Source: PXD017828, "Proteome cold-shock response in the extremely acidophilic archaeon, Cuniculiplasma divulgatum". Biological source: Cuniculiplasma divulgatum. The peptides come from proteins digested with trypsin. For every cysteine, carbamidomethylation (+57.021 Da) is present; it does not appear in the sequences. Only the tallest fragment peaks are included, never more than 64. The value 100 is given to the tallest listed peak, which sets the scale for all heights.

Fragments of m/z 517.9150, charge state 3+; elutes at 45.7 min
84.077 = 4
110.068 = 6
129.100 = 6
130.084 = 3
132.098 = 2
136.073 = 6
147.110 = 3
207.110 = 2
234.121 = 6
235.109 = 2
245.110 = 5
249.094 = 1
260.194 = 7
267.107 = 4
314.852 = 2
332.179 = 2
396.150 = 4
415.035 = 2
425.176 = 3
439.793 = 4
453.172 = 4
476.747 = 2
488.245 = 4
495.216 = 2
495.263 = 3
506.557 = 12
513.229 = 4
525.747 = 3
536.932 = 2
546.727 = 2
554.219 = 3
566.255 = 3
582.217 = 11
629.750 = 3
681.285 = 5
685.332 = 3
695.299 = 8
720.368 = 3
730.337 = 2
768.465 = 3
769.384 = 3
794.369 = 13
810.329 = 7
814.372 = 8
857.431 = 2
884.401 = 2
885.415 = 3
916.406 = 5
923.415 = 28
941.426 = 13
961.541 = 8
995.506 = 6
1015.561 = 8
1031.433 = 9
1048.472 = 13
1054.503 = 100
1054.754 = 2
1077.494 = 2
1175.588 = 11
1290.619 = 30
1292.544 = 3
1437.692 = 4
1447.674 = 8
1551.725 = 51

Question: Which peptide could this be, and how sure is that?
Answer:
1. NFDGESIREEDLK - 99%

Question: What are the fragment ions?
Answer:
y1 147.11
y2 260.19
y8++ 495.26
y10 1175.59
y11 1290.62
y12 1437.69
b9 1048.47
b11 1292.54
y1-NH3 130.08
b9-NH3 1031.43
a2 234.12
parent 1551.73

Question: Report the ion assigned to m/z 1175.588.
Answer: Ion y10 is the peak at m/z 1175.588: the last 10 residues (GESIREEDLK), charge 1+.